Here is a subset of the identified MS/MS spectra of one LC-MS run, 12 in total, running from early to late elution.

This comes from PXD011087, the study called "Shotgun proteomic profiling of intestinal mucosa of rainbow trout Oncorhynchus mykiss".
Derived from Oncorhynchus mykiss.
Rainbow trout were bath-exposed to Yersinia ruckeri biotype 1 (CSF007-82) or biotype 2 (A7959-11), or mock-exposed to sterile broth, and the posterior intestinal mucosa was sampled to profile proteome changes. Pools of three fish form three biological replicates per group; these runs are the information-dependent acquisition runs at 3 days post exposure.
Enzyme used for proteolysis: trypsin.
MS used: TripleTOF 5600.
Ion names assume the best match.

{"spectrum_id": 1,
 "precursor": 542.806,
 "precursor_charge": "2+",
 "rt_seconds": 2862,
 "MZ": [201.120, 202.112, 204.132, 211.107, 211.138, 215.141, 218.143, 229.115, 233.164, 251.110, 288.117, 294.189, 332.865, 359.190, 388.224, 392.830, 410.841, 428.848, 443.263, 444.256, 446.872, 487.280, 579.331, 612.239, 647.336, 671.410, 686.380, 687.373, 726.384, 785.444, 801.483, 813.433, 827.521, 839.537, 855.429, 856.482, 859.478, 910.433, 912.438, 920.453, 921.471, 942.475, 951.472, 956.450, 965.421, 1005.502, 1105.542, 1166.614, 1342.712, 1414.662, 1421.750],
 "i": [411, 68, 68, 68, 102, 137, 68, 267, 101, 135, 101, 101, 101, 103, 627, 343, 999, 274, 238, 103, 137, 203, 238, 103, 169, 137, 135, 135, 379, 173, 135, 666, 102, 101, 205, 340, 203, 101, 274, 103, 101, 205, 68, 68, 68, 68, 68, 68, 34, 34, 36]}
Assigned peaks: a2 201.120, y2 204.132, b2-H2O 211.107, b2 229.115, y4 388.224, y5 487.280, y7 671.410, y8 785.444, y9 856.482, b10-NH3 921.471
Call: DLANALVPSGK
Estimated probability: 99%
Alternatives: none
Calculated mass: 1083.5924 Da
Bond coverage: 6 of 10
Precursor neutral mass: 1083.597 Da
Order not fixed by the main ion series: D1-L2, A5-L6, P8-S9, G10-K11

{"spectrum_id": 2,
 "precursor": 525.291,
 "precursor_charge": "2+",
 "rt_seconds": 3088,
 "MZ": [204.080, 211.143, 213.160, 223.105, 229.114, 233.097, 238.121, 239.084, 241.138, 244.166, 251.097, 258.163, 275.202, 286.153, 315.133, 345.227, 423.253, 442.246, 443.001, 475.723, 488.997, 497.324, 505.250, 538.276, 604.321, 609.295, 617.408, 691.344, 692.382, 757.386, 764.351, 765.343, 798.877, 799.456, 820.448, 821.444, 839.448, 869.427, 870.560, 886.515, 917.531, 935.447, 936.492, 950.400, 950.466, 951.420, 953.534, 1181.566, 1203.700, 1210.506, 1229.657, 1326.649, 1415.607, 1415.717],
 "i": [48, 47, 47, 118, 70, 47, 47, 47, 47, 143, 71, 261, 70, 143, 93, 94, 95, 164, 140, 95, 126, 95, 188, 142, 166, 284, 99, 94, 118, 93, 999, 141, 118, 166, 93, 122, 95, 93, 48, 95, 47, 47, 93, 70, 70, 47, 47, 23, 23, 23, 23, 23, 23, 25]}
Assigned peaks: b2 229.114, b4-H2O 423.253, y5 609.295, y7 821.444
Call: EVVLAMYPK
Estimated probability: 90%
Alternatives: none
Calculated mass: 1048.5627 Da
Bond coverage: 2 of 8
Precursor neutral mass: 1048.567 Da
Order not fixed by the main ion series: E1-V2, V3-L4, A5-K9

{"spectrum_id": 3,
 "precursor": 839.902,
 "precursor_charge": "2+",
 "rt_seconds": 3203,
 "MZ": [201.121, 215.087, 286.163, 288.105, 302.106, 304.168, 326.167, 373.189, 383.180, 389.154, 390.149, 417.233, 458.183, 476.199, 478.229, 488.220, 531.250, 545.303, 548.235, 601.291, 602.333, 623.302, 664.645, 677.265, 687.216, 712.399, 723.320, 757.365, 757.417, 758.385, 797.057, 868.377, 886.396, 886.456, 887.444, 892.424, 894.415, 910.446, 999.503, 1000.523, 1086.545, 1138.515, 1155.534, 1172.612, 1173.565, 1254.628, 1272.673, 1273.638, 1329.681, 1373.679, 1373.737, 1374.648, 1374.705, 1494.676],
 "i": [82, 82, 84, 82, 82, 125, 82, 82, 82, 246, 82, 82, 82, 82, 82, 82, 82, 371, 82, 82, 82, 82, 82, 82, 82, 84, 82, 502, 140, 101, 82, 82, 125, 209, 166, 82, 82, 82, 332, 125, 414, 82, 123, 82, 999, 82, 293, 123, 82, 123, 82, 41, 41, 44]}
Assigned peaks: PDL internal 326.167, y4 545.303, y8 999.503, y10 1173.565, y11-H2O 1254.628, y12 1373.679
Call: SSMTVSSLEPDLQER
Estimated probability: 90%
Alternatives: none
Calculated mass: 1677.7880 Da
Bond coverage: 4 of 14
Precursor neutral mass: 1677.789 Da
Order not fixed by the main ion series: S1-M3, T4-V5, L8-D11, L12-R15

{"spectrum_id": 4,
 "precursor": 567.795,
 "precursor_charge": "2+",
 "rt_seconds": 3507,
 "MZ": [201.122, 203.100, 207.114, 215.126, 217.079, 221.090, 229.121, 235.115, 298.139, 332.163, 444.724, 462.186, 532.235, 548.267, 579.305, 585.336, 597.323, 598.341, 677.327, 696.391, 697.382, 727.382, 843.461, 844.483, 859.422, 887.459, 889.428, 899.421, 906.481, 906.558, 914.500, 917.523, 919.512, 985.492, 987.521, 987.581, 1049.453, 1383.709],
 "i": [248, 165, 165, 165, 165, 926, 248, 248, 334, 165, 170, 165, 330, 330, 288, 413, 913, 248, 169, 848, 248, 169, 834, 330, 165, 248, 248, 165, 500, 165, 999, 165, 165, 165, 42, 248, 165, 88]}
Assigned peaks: VT internal 201.122, TT internal 203.100, b2 221.090, y5-H2O 579.305, y5 597.323, y6 696.391, y7 843.461, y8 914.500
Call: GYAFVTFTTK
Estimated probability: 90%
Alternatives: none
Calculated mass: 1133.5757 Da
Bond coverage: 4 of 9
Precursor neutral mass: 1133.575 Da
Order not fixed by the main ion series: G1-Y2, T6-K10

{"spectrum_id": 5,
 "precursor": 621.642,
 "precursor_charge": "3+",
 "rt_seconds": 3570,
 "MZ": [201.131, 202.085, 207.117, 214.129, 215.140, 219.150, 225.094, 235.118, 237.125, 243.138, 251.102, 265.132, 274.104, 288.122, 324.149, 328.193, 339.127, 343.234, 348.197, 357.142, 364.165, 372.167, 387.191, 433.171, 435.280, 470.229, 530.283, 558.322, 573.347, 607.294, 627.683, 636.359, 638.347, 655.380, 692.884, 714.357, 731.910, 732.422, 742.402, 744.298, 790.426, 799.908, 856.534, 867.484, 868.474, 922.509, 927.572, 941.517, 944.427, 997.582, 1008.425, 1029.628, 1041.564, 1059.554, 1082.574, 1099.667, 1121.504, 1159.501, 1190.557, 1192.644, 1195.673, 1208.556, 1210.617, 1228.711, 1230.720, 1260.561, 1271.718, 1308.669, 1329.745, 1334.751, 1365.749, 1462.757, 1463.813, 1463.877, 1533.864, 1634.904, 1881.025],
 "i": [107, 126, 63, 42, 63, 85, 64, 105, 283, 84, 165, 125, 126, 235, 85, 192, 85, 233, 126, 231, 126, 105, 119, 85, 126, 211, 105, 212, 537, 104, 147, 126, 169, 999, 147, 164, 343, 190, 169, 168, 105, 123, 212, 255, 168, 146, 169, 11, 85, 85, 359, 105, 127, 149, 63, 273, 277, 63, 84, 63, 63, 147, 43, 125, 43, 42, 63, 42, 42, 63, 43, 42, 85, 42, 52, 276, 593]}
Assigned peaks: a2 237.125, y7 2+ 328.193, y3 343.234, FSH internal 372.167, ADLS internal 387.191, y6 558.322, y7-NH3 638.347, y7 655.380, y8 742.402, y15 2+ 799.908, b8 1008.425, y11 1041.564, b9 1121.504, b10 1208.556, y12-NH3 1210.617
Call: TYFSHWADLSPGSAPVK
Estimated probability: 90%
Alternatives: none
Calculated mass: 1861.8999 Da
Bond coverage: 7 of 16
Precursor neutral mass: 1861.904 Da
Order not fixed by the main ion series: T1-Y2, F3-W6, A7-D8, G12-A14, P15-K17

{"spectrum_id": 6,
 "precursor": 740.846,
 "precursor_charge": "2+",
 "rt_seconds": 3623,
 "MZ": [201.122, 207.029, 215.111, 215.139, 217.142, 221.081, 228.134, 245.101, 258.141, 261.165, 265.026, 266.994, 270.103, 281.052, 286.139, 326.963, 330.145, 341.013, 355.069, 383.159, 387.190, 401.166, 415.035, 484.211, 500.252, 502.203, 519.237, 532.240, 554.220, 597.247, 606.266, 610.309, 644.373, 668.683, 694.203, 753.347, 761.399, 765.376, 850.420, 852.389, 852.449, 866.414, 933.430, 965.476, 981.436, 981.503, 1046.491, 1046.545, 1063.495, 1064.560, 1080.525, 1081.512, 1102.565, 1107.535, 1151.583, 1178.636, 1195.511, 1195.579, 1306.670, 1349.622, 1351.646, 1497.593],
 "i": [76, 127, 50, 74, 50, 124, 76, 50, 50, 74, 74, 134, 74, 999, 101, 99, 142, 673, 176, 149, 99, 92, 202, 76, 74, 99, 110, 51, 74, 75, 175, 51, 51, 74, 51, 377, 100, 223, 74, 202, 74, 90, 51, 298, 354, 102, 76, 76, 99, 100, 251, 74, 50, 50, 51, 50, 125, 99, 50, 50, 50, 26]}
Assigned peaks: a3 258.141, b3 286.139, b4-H2O 383.159, y3-H2O 387.190, b4 401.166, y4-NH3 502.203, y4 519.237, y9-NH3 2+ 532.240, b6-H2O 597.247, y5 606.266, y6 753.347, y7 866.414, y8 981.436, y9-NH3 1063.495, y9 1080.525, y12-H2O 1349.622
Call: [Acetyl]-AATDVDIFSNEEK
Estimated probability: 99%
Alternatives: none
Calculated mass: 1479.6729 Da
Bond coverage: 7 of 12
Precursor neutral mass: 1479.677 Da
Order not fixed by the main ion series: A1-T3, N10-K13

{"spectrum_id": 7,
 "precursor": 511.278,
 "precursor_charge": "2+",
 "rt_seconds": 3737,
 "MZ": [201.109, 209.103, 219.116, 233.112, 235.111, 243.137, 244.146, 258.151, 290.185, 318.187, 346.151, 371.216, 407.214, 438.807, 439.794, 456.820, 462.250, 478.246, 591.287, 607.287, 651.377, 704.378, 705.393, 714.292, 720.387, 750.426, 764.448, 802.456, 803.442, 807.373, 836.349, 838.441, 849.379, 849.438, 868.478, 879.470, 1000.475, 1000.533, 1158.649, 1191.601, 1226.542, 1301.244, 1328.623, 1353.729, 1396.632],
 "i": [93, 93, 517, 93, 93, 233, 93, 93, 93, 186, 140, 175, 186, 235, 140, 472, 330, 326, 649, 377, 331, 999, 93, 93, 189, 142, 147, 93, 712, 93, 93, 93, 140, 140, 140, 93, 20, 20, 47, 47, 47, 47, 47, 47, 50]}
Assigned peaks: b2 219.116, LE internal 243.137, a3 290.185, b3 318.187, y3-NH3 346.151, y4 462.250, y5 591.287, y6 704.378, y7 803.442
Call: AFVLEVMGR
Estimated probability: 99%
Alternatives: none
Calculated mass: 1020.5426 Da
Bond coverage: 4 of 8
Precursor neutral mass: 1020.541 Da
Order not fixed by the main ion series: A1-F2, V6-R9

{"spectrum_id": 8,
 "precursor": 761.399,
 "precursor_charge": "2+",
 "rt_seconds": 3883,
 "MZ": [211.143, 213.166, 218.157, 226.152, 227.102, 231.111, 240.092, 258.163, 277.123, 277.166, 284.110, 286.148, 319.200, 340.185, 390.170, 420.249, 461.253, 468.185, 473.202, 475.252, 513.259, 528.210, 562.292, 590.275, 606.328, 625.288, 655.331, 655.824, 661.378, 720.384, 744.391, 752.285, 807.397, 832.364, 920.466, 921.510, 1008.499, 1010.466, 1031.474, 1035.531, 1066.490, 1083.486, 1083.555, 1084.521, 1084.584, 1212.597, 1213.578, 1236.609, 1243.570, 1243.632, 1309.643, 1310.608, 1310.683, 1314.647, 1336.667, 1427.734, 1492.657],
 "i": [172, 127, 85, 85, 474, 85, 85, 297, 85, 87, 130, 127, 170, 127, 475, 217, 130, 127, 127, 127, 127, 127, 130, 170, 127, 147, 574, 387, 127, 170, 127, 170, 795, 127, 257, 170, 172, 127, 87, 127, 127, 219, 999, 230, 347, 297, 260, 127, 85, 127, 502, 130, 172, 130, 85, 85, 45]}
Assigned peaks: y3 319.200, PEY internal 390.170, y4 420.249, y5 606.328, y11 2+ 655.331, y6 720.384, y7 807.397, y9 1083.555, y10 1212.597, y11 1309.643
Call: VLPEYLSNWTTAK
Estimated probability: 99%
Alternatives: none
Calculated mass: 1520.7875 Da
Bond coverage: 8 of 12
Precursor neutral mass: 1520.783 Da
Order not fixed by the main ion series: V1-L2, Y5-L6, T11-K13

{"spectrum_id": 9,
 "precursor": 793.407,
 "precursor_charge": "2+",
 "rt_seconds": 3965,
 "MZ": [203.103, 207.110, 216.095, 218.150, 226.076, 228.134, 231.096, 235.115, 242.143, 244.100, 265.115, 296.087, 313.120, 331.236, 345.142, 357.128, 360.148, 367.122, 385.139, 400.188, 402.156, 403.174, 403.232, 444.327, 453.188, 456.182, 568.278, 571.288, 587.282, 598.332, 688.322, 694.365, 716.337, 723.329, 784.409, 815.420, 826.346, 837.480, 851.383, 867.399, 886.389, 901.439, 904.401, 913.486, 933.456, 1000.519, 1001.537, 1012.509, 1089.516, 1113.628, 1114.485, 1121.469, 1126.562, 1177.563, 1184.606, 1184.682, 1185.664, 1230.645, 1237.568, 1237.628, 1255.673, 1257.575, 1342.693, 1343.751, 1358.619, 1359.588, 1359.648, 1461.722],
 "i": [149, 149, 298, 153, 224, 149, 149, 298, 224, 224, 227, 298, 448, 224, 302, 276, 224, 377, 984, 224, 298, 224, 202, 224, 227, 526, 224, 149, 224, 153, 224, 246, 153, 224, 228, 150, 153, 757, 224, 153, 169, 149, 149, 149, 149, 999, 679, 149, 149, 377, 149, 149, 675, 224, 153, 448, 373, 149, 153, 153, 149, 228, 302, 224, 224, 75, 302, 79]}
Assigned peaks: a2 216.095, y2 218.150, b3-H2O 313.120, y3 331.236, DSAA internal 345.142, b4-NH3 385.139, b4 402.156, b6-H2O 568.278, precursor-H2O 2+ 784.409, y7 837.480, y8 1000.519, y9 1113.628, b11-H2O 1237.568, y11 1255.673
Call: QDSAALYTEYILAK
Estimated probability: 99%
Alternatives: none
Calculated mass: 1584.8035 Da
Bond coverage: 7 of 13
Precursor neutral mass: 1584.799 Da
Order not fixed by the main ion series: Q1-S3, T8-I11, A13-K14

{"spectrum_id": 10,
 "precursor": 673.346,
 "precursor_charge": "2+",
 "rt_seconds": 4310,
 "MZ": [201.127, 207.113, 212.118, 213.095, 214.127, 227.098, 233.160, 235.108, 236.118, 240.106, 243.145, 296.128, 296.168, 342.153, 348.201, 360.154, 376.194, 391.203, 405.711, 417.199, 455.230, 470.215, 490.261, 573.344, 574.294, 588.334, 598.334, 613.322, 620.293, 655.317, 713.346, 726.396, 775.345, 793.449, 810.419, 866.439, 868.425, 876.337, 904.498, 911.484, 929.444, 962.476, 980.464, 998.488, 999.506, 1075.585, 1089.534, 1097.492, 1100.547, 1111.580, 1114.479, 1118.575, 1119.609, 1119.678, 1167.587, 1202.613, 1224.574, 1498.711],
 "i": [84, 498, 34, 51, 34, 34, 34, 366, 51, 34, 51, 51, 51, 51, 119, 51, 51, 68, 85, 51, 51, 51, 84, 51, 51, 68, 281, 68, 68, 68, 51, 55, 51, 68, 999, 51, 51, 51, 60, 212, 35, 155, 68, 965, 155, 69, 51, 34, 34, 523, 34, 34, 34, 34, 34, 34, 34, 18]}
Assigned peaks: a2 207.113, b2 235.108, PDF internal 360.154, y6 2+ 405.711, y4 598.334, y6 810.419, y8 998.488, y9 1111.580
Call: SFLSTPDFLYR
Estimated probability: 90%
Alternatives: none
Calculated mass: 1344.6714 Da
Bond coverage: 4 of 10
Precursor neutral mass: 1344.677 Da
Order not fixed by the main ion series: S1-F2, S4-T5, P6-D7, F8-R11

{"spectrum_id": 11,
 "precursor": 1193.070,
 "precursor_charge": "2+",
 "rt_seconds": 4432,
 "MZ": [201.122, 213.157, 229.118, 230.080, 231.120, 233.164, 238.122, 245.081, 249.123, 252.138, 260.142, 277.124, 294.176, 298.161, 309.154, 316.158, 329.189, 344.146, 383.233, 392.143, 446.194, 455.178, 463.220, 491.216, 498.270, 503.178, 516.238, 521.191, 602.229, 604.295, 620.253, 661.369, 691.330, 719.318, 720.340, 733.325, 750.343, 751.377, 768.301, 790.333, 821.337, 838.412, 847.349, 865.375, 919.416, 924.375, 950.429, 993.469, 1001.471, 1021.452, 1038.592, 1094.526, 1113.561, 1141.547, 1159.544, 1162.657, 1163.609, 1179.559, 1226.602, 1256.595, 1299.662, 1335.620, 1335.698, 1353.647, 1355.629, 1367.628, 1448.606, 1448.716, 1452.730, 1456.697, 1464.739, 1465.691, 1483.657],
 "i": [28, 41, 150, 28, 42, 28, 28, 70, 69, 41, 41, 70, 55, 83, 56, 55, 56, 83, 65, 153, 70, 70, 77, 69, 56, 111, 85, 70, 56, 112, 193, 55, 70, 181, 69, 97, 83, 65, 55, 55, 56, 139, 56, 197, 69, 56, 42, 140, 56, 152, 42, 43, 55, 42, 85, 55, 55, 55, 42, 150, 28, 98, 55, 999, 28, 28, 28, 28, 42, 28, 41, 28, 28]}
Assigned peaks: a2 201.122, b2 229.118, EDV internal 344.146, FED internal 392.143, FEDV internal 491.216, EFED internal 521.191, b5 620.253, a6 691.330, b6 719.318, y13-NH3 2+ 733.325, y6 751.377, y7 838.412, y8 1001.471, y10 1159.544, b11 1226.602, y11 1256.595, y12-H2O 1335.620, y12 1353.647
Call: VEFEDVIAEPPGTYSFDGVWK
Estimated probability: 90%
Alternatives: none
Calculated mass: 2384.1212 Da
Bond coverage: 9 of 20
Precursor neutral mass: 2384.125 Da
Order not fixed by the main ion series: V1-E2, F3-D5, I7-E9, G12-T13, F16-K21

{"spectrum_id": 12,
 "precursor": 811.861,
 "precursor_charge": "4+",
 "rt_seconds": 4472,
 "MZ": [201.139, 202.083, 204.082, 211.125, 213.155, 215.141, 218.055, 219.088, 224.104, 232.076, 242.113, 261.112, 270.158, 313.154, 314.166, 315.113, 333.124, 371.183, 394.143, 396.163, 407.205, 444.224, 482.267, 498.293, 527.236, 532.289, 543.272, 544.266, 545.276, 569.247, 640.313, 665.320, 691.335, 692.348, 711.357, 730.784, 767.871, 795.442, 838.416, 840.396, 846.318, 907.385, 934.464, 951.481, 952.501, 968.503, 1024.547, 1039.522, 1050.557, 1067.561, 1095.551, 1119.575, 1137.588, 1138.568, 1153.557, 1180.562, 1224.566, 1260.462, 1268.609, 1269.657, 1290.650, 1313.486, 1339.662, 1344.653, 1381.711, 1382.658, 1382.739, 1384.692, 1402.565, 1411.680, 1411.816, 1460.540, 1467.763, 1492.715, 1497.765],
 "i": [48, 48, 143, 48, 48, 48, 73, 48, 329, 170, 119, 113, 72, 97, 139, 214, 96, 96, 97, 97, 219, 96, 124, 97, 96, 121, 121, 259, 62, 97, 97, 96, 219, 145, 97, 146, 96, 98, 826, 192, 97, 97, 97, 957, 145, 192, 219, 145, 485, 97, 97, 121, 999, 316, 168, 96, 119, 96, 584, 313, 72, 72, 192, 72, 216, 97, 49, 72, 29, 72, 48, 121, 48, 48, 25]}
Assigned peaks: SN internal 202.083, C[Carbamidomethyl]A-CO internal 204.082, C[Carbamidomethyl]A internal 232.076, b3-H2O 315.113, b3 333.124, NSGH internal 396.163, y3 407.205, y4-NH3 527.236, y4 544.266, y5 691.335, y7-NH3 934.464, y7 951.481, y8 1050.557, y9-H2O 1119.575, y9 1137.588, y11 1381.711
Call: ATC[Carbamidomethyl]ASNSGHPTTC[Carbamidomethyl]C[Carbamidomethyl]SAAELMSVLFFHTMR
Estimated probability: 90%
Alternatives: none
Calculated mass: 3243.4028 Da
Bond coverage: 8 of 28
Precursor neutral mass: 3243.415 Da
Order not fixed by the main ion series: A1-C3, A4-E18, L19-M20, L23-F24, T27-R29